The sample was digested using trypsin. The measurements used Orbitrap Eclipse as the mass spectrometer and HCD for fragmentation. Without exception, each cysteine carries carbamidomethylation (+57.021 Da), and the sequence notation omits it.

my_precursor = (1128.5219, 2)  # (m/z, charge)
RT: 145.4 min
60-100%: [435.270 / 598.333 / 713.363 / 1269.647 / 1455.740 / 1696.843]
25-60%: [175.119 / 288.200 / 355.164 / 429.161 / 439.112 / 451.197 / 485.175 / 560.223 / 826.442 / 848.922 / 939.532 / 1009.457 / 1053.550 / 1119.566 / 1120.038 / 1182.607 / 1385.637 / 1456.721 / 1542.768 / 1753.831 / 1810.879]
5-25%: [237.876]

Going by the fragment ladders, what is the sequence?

For the precursor at m/z 1128.5219 in charge state 2+, the neutral mass is 2255.029 Da.

Series: y; read from: C-terminus; start: water plus a proton (19.018):
y1 175.119: +156.101 = R
y2 288.200: +113.081 = L/I
y3 435.270: +147.070 = F
y4 598.333: +163.063 = Y
y5 713.363: +115.030 = D
y6 826.442: +113.079 = L/I
y7 939.532: +113.090 = L/I
y9 1182.607: +243.075 = possibly D + Q, or E + N (order not shown)
y10 1269.647: +87.040 = S
y11 1455.740: +186.093 = W
y12 1542.768: +87.028 = S
y14 1696.843: +154.075 = possibly G + P (order not shown)
y 1810.879: +114.036 = tentatively N, or G + G
Mass difference, last y ion to MH+: 445.16 = an unassigned stretch

So far the sequence reads [gap 445.16][gap 114.036][gap 154.075]SWS[gap 243.075]LLDYFLR, with masses in place of the unread parts. L = Leu or Ile.

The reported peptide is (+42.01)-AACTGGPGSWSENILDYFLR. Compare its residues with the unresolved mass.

445.16 Da is (+42.01)-AAC(+57.02)T, whose residues add up to 445.163.
114.036 Da is GG, whose residues add up to 114.043.
154.075 Da is PG, whose residues add up to 154.074.
243.075 Da is EN, whose residues add up to 243.086.
Whole peptide: calculated 2255.032 Da, measured 2255.029.

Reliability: 0.99
Explained peaks:
ion	m/z
y1 +R	175.119
y2 +L	288.200
y3 +F	435.270
y4 +Y	598.333
y5 +D	713.363
y6 +L	826.442
y7 +I	939.532
y9 +EN	1182.607
y10 +S	1269.647
y11 +W	1455.740
y12 +S	1542.768
y14 +PG	1696.843
y14^2+	848.922
y15 +G	1753.831
y16 +G	1810.879
b6	560.223
b5-18	485.175